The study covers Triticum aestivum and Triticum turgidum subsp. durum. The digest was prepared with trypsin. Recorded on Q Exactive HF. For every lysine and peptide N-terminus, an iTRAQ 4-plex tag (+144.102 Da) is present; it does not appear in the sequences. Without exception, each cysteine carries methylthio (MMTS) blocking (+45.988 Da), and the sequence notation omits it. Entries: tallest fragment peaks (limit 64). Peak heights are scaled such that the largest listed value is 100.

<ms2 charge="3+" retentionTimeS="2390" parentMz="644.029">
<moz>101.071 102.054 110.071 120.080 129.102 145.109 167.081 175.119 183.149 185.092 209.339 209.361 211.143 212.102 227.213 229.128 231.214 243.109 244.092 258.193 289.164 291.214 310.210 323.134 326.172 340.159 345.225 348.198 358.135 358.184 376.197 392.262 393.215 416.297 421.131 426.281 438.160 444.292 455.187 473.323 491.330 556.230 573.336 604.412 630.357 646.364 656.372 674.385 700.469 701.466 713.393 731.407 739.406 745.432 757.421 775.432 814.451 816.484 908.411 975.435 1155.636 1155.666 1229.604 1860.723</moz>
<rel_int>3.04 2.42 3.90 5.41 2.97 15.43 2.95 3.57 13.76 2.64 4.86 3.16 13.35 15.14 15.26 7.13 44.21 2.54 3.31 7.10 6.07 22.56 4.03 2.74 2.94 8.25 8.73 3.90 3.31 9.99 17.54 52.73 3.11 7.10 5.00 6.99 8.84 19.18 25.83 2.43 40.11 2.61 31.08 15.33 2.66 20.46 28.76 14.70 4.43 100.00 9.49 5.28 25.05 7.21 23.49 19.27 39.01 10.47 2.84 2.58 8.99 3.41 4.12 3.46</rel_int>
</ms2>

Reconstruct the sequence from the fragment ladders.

Precursor (3+) at m/z 644.029: neutral mass 1929.065 Da.

y series, read from the C-terminus, beginning at water plus a proton (19.018):
y1 291.214: +272.196 = K(+144.10)
y2 392.262: +101.048 = T
y3 491.330: +99.068 = V
y4 604.412: +113.082 = L/I
y5 701.466: +97.054 = P
y6 816.484: +115.018 = D
y(n) 1155.636: +339.152 = unidentified residues
Intact peptide (MH+) less the final y ion: 774.44 = unidentified residues

b ladder as read from the N-terminus, with a proton (1.007) as the base:
b1 258.193: +257.186 = L/I with the terminal +144.10
b2 345.225: +87.032 = S
b3 444.292: +99.067 = V
b4 573.336: +129.044 = E
b5 674.385: +101.049 = T
b6 775.432: +101.047 = T
b(n) 1229.604: +454.172 = unidentified residues

These steps get as far as LSVETT[339.152 Da]DPLVTK, leaving the gaps open. Any L could be I.

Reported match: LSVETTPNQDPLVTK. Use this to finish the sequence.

339.152 = PNQ (calculated 339.154)
Whole peptide: calculated 1929.066 Da, measured 1929.065.

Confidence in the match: confident
Annotation: [(291.214, "y1"), (392.262, "y2"), (491.330, "y3"), (604.412, "y4"), (701.466, "y5"), (816.484, "y6"), (1155.636, "y9"), (258.193, "b1"), (345.225, "b2"), (444.292, "b3"), (573.336, "b4"), (674.385, "b5"), (775.432, "b6"), (1229.604, "b10"), (473.323, "y3-18"), (426.281, "b3-18"), (656.372, "b5-18"), (757.421, "b6-18"), (416.297, "a3"), (183.149, "internal PL-28"), (211.143, "internal PL"), (212.102, "internal PN"), (243.109, "internal NQ"), (244.092, "internal QD"), (310.210, "internal PLV"), (326.172, "internal DPL"), (340.159, "internal PNQ"), (358.135, "internal NQD"), (455.187, "internal PNQD"), (101.071, "Imm-Q"), (102.054, "Imm-E"), (145.109, "whole tag")]